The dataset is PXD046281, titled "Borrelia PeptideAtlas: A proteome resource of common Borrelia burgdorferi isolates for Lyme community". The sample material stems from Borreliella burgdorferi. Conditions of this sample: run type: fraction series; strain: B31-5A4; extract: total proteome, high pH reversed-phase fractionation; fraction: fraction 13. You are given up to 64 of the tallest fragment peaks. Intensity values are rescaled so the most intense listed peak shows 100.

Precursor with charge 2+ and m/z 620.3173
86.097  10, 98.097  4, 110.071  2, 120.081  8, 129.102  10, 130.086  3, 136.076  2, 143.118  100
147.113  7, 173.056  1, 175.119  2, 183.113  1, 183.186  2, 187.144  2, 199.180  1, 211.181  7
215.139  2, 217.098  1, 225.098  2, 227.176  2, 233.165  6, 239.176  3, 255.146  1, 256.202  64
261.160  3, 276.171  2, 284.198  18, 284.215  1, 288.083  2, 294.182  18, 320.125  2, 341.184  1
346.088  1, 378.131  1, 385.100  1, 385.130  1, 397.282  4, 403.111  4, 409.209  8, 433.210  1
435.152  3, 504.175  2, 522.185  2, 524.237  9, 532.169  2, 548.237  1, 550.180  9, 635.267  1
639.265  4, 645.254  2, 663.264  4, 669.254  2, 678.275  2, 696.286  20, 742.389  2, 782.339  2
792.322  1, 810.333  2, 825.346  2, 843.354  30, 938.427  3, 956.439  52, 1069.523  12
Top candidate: unassigned
Precursor neutral mass: 1238.620 Da